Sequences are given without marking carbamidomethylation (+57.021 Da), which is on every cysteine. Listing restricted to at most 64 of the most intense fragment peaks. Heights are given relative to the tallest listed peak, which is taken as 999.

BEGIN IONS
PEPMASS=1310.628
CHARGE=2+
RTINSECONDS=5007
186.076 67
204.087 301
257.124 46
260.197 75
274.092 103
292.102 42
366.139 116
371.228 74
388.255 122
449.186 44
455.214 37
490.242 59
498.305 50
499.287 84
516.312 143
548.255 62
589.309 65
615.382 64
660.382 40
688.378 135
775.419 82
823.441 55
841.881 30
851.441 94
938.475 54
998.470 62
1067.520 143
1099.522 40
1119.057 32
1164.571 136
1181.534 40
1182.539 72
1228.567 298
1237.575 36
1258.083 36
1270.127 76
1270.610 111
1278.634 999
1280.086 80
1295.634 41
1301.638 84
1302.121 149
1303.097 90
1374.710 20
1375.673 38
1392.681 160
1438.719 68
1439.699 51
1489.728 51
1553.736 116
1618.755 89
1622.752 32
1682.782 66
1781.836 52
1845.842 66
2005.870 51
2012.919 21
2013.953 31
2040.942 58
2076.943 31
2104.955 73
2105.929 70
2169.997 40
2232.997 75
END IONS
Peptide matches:
* RGFEVVYM[Oxidation]TEPIDEYCVQQLK (0.99)
Formula: C116H178N28O37S2
Calculated mass: 2619.2349 Da
Bonds covered: 17 of 20
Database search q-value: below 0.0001
Precursor neutral mass: 2619.241 Da
Annotation: 1278.634 precursor-CH4SO 2+; 1228.567 b10; 1392.681 y11; 1302.121 precursor-NH3 2+; 1067.520 y8; 516.312 y4; 1164.571 b10-CH4SO; 688.378 b6; 388.255 y3; 1553.736 b13; 851.441 b7; 499.287 y4-NH3; 1301.638 precursor-H2O 2+; 775.419 y6; 260.197 y2; 2232.997 b18; 371.228 y3-NH3; 2104.955 b17; 1182.539 y9; 1438.719 b12; 1845.842 b15; 1682.782 b14; 589.309 b5; 615.382 y5; 998.470 b8; 490.242 b4; 2040.942 b17-CH4SO; 823.441 a7; 938.475 y7; 1781.836 b15-CH4SO; 2005.870 b16; 1489.728 b13-CH4SO; 498.305 y4-H2O; 257.124 int. QQ; 1295.634 y10; 1099.522 b9; 660.382 a6; 1375.673 y11-NH3; 455.214 int. EPID; 1237.575 b20 2+; 1622.752 y13; 2013.953 y16-H2O; 2076.943 a17; 841.881 b14 2+; 1374.710 b12-CH4SO

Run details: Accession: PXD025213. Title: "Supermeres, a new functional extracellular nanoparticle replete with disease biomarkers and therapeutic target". Material from Homo sapiens was analysed. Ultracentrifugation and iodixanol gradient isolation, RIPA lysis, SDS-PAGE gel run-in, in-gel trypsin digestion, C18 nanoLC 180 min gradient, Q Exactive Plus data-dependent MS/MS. Digestion enzyme: trypsin. Precursors were fragmented using HCD; instrument: Q Exactive Plus.